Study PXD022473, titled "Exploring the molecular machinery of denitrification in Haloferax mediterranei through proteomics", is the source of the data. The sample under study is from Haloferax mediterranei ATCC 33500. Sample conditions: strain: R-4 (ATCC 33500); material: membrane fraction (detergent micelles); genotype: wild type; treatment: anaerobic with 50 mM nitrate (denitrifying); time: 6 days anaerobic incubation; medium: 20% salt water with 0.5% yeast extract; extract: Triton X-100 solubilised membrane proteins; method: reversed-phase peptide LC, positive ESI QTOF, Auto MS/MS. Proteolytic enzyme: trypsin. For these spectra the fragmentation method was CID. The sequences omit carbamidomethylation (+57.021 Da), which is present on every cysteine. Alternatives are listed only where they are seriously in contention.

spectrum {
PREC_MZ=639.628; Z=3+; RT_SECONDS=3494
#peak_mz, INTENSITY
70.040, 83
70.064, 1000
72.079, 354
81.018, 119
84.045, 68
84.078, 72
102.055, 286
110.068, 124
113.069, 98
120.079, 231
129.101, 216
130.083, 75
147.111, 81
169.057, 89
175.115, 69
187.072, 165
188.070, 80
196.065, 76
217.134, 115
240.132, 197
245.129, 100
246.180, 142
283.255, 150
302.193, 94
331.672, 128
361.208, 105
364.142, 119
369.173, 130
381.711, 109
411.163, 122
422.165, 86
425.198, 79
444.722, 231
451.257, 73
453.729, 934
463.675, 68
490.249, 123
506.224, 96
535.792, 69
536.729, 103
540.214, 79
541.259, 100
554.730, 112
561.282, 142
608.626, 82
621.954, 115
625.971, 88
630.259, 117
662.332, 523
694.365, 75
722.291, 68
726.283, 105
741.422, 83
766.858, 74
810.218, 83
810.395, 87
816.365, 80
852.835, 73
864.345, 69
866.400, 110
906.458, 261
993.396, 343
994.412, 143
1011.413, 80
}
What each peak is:
  147.111 y1 +K
  246.180 y2 +V
  361.208 y3 +D
  490.249 y4 +E
  561.282 y5 +A
  662.332 y6 +T
  331.672 y6^2
  906.458 y8 +PF
  453.729 y8^2
  816.365 y14^2
  187.072 b2 +EG
  1011.413 b9
  554.730 b10^2 +P
  129.101 y1-H2O
  444.722 y8-H2O^2
  369.173 b4-H2O
  993.396 b9-H2O
  102.055 a1
  217.134 PF-CO internal
  245.129 PF internal
  540.214 TWHD internal
  70.064 imm(P)
  72.079 imm(V)
  84.045 imm(E-H2O)
  120.079 imm(F)
Putative peptide: EGVTWHDGEPFTAEDVK
ID confidence: firm
PTMs: none; Molecular formula: C85H121N21O30; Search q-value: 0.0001; From protein: ABC transporter substrate-binding protein (oppA, I3R5P9); Protein positions: 339-355; Precursor neutral mass: 1915.862 Da; Stretches of unproven order: E1-G2, T4-E9